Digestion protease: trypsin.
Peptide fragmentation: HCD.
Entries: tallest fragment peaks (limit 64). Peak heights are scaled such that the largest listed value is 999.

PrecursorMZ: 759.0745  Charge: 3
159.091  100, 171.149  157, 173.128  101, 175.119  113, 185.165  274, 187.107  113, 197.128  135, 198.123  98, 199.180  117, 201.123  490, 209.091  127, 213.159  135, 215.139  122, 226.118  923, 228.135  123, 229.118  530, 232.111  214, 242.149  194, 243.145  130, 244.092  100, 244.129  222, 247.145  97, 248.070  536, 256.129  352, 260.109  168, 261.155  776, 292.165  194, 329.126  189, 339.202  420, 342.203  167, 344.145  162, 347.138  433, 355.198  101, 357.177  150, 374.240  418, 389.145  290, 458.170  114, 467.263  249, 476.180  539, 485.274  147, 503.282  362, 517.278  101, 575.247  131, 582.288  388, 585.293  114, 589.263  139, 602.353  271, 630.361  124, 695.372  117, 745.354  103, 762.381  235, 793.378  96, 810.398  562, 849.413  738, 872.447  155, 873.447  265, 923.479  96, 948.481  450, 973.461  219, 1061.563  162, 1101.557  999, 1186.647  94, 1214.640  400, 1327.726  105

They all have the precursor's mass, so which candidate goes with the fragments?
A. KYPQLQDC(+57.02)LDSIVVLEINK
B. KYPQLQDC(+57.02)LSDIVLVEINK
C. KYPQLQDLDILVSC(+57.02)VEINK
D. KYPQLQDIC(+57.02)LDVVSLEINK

C

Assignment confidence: 0.99
Fragment matches: 1101.557 (b9) | 261.155 (y2) | 849.413 (y7) | 476.180 (internal SC(+57.02)VE) | 948.481 (y8) | 347.138 (internal VSC(+57.02)) | 339.202 (internal PQL) | 374.240 (y3) | 1214.640 (b10) | 582.288 (internal PQLQD) | 503.282 (y4) | 602.353 (y5) | 873.447 (b7) | 467.263 (internal PQLQ) | 762.381 (y6) | 244.129 (y2-NH3) | 292.165 (b2) | 329.126 (internal VSC(+57.02)-H2O) | 342.203 (internal LDI) | 1061.563 (y9) | 344.145 (internal DLD) | 357.177 (internal LQD) | 485.274 (y4-H2O) | 243.145 (y2-H2O) | 630.361 (b5) | 695.372 (internal PQLQDL) | 1327.726 (b11) | 745.354 (y6-NH3) | 517.278 (b4) | 1186.647 (a10)